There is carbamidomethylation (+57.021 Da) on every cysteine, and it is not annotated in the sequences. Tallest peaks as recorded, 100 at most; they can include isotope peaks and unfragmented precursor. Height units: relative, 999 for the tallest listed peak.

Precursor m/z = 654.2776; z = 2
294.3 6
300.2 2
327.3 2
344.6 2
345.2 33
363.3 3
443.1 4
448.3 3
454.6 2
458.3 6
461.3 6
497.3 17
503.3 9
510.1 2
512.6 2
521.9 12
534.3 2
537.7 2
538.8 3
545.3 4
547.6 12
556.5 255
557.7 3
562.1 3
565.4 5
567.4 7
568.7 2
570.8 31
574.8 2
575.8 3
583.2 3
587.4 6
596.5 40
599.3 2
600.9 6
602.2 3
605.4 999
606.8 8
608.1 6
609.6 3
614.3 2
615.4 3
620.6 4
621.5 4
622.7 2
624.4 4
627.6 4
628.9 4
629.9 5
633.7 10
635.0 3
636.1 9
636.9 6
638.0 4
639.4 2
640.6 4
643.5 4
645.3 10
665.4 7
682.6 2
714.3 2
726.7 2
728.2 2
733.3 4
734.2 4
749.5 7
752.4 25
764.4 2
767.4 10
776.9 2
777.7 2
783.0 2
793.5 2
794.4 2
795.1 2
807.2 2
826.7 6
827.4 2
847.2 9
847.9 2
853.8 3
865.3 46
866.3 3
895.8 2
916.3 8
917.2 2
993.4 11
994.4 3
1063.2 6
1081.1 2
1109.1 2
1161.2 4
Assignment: S[Phospho]FKLSGFS[Phospho]FK
How sure: 0.55
Next best: S[Phospho]FKLS[Phospho]GFSFK - 0.35
The fragments leave the site open.
From protein: Myristoylated alanine-rich C-kinase substrate (Marcks, P26645); Taxon: Mus musculus
Fragment annotation, taking the likeliest candidate:
- 345.2: b3-H3PO4+
- 556.5: b4+
- 557.7: b4+ M+1
- 570.8: y9++
- 605.4: precursor-H3PO4++
- 752.4: y6+
- 865.3: y7+
- 866.3: y7+ M+1

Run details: Organism(s): Mus musculus. Proteins were proteolysed with trypsin. Analysis was carried out on LTQ Orbitrap. Low-resolution MS/MS; allow 0.5 m/z on fragment masses.